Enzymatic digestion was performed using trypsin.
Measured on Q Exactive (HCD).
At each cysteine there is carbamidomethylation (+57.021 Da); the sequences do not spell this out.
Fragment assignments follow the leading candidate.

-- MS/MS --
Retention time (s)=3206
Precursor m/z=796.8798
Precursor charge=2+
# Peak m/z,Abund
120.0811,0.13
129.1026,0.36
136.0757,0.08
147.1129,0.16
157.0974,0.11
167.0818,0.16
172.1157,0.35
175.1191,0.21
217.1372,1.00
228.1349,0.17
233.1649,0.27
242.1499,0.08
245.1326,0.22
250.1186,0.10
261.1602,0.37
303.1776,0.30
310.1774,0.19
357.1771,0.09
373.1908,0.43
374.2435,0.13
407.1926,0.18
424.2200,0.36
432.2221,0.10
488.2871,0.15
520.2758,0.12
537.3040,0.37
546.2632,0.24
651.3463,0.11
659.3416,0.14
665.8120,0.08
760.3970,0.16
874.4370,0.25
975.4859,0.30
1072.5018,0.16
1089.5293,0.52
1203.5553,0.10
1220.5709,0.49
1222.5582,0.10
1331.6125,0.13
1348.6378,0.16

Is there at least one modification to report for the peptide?
No reportable modification.

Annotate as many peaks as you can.
  175.1191 y1 +R
  303.1776 y2 +Q
  432.2221 y3 +E
  546.2632 y4 +N
  659.3416 y5 +L
  760.3970 y6 +T
  874.4370 y7 +N
  975.4859 y8 +T
  1089.5293 y9 +N
  1220.5709 y10 +M
  1348.6378 y11 +Q
  245.1326 b2 +MI
  373.1908 b3 +Q
  1072.5018 y9-NH3
  1331.6125 y11-NH3
  665.8120 y11-H2O²⁺
  217.1372 a2
  228.1349 int(LN)
  242.1499 int(IQ)
  357.1771 int(LNE)

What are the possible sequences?
MIQMNTNTLNEQR
Assignment confidence: very strong, 99%

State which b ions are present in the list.
b2 and b3.

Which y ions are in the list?
y1, y2, y3, y4, y5, y6, y7, y8, y9, y10 and y11.

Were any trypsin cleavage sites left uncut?
It has none.